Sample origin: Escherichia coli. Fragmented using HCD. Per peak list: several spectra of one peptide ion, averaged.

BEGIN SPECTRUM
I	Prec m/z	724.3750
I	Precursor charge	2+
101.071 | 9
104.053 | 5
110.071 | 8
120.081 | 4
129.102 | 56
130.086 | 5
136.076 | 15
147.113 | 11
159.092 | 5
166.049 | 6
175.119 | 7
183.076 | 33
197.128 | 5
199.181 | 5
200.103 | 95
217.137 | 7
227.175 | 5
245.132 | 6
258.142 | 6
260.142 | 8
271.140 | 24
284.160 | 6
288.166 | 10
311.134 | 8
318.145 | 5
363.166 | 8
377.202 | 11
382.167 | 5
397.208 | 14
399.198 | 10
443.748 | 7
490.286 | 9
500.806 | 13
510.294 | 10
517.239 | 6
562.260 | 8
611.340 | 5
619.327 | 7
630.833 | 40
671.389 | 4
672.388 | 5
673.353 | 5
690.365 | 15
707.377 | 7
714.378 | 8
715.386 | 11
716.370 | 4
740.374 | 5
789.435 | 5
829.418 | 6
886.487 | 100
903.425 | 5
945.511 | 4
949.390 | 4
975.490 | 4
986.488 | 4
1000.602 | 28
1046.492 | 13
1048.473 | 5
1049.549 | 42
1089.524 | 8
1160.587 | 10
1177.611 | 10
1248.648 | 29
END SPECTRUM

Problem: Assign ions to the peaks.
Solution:
101.071 Imm-Q
129.102 y1-H2O
130.086 y1-NH3
136.076 Imm-Y
147.113 y1
183.076 b2-NH3
197.128 internal PV
200.103 b2
258.142 y2-H2O
271.140 b3
363.166 internal AQY
377.202 y3
382.167 b4-NH3
397.208 internal PVAE
399.198 b4
443.748 y8++
490.286 y4
510.294 internal PVAEI
562.260 b5
611.340 internal PVAEIT
619.327 y5
690.365 y6
740.374 b7-H2O
789.435 y7
829.418 b8
886.487 y8
1049.549 y9
1160.587 y10-NH3
1177.611 y10
1248.648 y11

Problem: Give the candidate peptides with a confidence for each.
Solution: AQAQYPVAEITEK (confidence 99%)

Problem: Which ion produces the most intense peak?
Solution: The ion y8 accounts for m/z 886.487: the last 8 residues (PVAEITEK), charge 1+.

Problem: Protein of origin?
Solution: NAD(P) transhydrogenase subunit beta (pntB, P0AB67), residues 320 to 332.